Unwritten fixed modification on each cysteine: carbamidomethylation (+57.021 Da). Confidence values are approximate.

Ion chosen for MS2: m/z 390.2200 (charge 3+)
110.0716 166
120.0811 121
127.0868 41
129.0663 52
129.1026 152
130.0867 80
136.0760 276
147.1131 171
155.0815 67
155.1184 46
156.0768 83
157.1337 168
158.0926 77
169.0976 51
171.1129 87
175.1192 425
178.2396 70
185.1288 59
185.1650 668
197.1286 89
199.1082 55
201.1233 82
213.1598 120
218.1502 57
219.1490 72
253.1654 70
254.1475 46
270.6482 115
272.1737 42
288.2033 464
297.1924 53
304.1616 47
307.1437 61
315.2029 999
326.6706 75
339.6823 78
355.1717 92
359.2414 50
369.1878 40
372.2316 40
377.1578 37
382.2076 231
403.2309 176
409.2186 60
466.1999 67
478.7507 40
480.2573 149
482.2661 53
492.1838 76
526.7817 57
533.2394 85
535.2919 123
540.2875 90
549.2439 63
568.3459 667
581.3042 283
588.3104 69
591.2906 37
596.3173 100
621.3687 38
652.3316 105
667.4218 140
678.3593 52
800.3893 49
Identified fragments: {"185.1650": "a2", "175.1192": "y1", "403.2309": "y3", "535.2919": "y9(2+)", "213.1598": "b2", "158.0926": "y1-NH3", "588.3104": "y5", "526.7817": "y9-NH3(2+)", "800.3893": "y7", "369.1878": "internal RPD", "478.7507": "y8(2+)"}
First choice: VLRPDGQLDR
Confidence: 0.98
Formula: C49H85N17O16
Monoisotopic mass: 1167.6360 Da
Share of listed intensity explained: 22%
Bonds covered: 6 of 9
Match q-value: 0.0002

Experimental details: Source organism: Moorella thermoacetica ATCC 39073. Sample conditions: strain: ATCC 39073. Protease: trypsin. Recorded with HCD fragmentation (instrument: Orbitrap Fusion Lumos).